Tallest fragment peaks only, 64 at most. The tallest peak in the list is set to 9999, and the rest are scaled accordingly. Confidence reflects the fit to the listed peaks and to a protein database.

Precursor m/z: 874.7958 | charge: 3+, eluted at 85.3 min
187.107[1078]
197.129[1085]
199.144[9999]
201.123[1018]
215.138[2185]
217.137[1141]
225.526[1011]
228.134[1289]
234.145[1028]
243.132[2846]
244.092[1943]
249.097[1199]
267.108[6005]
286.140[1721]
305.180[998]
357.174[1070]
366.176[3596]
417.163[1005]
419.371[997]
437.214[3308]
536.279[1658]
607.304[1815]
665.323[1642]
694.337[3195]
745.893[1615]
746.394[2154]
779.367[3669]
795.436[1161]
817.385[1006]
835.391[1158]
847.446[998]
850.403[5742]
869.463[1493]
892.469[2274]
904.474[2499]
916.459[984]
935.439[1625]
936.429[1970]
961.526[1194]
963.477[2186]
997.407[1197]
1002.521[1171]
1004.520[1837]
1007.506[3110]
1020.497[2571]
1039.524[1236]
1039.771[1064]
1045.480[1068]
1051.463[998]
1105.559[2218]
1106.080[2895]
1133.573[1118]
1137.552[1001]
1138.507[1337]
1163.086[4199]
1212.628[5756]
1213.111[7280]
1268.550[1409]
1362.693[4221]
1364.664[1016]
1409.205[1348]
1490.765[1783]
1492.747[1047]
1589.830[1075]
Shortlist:
* VVVDSDSLAFVKGAQVDFSQELIR, 0.90
Monoisotopic mass: 2621.3701 Da
Precursor mass error: -1.7 ppm
Share of listed intensity explained: 31%
Bond coverage: 9 of 23
Protein: Iron-sulfur cluster assembly 2 homolog, mitochondrial (ISCA2, Q86U28)
Position in protein: 106-129
Residues whose order the peaks leave open: S5-L8, A9-F10, G13-V16, F18-R24
Matched peaks:
ion	m/z
b2	199.144
y13 2+	745.893
y13 2+ M+1	746.394
y14 2+	795.436
y7	892.469
y16 2+	904.474
y8	1007.506
y20 2+	1105.559
y21 2+	1163.086
y22 2+	1212.628
y12	1362.693
y13	1490.765
y14	1589.830

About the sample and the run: The specimen is from Homo sapiens. GFP-Trap pull-down from transfected HEK293 lysates, on-bead trypsin/LysC digestion, C18 StageTip desalting; nanoLC (50 cm C18, 91 min gradient) on Q Exactive HF-X, data-dependent top-20 HCD, label-free quantification. The sample: strain: HEK293; material: cell lysate; extract: GFP-Trap affinity pull-down. Proteins were digested with trypsin. Instrument used: Q Exactive HF-X. Fragmentation used: HCD.